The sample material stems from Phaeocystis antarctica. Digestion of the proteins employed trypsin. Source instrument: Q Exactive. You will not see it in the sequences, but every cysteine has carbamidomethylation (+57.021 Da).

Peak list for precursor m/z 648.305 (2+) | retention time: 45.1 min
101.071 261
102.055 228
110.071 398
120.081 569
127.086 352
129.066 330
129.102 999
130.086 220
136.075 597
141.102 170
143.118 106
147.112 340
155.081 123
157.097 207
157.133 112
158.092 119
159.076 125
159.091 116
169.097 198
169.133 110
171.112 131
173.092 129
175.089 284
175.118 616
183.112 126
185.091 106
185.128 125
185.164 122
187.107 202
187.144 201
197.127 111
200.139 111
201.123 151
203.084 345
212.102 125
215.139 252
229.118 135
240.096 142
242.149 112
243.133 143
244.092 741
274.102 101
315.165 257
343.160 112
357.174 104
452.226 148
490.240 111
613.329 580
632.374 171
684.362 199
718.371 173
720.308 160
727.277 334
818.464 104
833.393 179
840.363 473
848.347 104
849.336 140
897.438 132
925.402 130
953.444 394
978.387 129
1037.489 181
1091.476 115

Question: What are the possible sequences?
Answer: AGDVLLCDNYR 0.99

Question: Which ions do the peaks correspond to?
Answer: 101.07 -> a2; 129.07 -> b2; 136.08 -> immonium Y; 158.09 -> y1-NH3; 175.12 -> y1; 244.09 -> b3; 315.17 -> a4; 343.16 -> b4; 452.23 -> y3; 727.28 -> y5; 840.36 -> y6; 953.44 -> y7

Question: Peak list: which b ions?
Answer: b2, b3 and b4.

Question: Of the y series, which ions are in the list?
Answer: y1, y3, y5, y6 and y7.

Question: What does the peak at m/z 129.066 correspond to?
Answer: At m/z 129.066 the ion is b2, which denotes the first 2 residues (AG), charge 1+.

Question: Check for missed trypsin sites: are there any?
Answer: None present.